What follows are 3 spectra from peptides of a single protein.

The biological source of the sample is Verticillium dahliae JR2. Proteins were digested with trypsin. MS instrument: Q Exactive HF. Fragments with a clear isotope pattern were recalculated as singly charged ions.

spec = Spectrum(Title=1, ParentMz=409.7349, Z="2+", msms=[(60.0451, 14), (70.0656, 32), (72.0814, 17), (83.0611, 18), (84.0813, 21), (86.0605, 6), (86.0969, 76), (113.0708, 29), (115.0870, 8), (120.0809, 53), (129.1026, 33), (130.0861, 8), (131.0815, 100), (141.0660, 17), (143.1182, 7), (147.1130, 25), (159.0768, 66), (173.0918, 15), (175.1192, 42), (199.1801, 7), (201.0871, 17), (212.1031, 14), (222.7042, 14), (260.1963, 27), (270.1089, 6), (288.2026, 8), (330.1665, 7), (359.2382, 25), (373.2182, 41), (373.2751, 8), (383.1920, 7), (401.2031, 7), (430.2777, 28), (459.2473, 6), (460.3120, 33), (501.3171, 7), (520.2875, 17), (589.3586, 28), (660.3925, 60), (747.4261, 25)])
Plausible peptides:
1) ASAESLLK	0.99
Fragment assignments: y1 = 147.1130, y2 = 260.1963, y3 = 373.2751, y4 = 460.3120, y5 = 589.3586, y6 = 660.3925, y7 = 747.4261, b2 = 159.0768, y1-H2O = 129.1026, y1-NH3 = 130.0861, b2-H2O = 141.0660, b3-H2O = 212.1031, a2 = 131.0815, int(AE-CO) = 173.0918, int(AE) = 201.0871, int(ESL) = 330.1665, int(AESL) = 401.2031, imm S = 60.0451, imm K-NH3 = 84.0813, imm L/I = 86.0969

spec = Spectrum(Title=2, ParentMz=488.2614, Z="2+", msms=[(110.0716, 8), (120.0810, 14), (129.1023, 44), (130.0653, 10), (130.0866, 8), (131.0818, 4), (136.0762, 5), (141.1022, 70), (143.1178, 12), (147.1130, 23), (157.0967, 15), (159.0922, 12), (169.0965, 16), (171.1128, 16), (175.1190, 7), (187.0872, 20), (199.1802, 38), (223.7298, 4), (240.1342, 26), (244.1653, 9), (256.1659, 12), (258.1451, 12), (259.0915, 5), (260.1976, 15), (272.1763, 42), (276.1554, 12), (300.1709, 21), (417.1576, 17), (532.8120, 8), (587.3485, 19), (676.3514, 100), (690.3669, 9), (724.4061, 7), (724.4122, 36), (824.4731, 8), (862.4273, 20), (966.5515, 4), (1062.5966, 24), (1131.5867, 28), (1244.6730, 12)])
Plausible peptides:
1) LWSAEEIK	0.98
Fragment assignments: y1 = 147.1130, y2 = 260.1976, y6 = 676.3514, y7 = 862.4273, b2 = 300.1709, y1-H2O = 129.1023, y1-NH3 = 130.0866, a2 = 272.1763, imm W = 159.0922

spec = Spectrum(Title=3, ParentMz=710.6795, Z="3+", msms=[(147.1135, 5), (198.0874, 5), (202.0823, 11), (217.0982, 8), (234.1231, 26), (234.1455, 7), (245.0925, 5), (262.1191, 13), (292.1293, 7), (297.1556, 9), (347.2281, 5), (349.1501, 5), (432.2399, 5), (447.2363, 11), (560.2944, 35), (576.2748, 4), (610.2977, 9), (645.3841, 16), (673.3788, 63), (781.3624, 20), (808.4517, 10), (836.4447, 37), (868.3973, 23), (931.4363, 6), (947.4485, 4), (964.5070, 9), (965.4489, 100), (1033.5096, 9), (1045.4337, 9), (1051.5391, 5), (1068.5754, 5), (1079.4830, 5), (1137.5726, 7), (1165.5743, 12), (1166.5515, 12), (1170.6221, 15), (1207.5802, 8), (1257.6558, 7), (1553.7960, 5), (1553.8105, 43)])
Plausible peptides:
1) RQFQLYQSNPSGNYGGWK	0.99
Fragment assignments: y1 = 147.1135, y4 = 447.2363, y5 = 610.2977, y7 = 781.3624, y8 = 868.3973, y9 = 965.4489, y10 = 1079.4830, b3 = 432.2399, b4 = 560.2944, b5 = 673.3788, b6 = 836.4447, b7 = 964.5070, b8 = 1051.5391, b9 = 1165.5743, y9-H2O = 947.4485, b8-H2O = 1033.5096, a5 = 645.3841, a6 = 808.4517, int(SN) = 202.0823, int(YQ) = 292.1293

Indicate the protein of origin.
Proteasome subunit alpha type (BJF96_g8002, A0A2J8FMZ3).

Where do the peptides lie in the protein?
RQFQLYQSNPSGNYGGWK (143-160), ASAESLLK (169-176), LWSAEEIK (227-234).

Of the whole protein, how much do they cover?
Sequence coverage: 34/251 residues, 14%.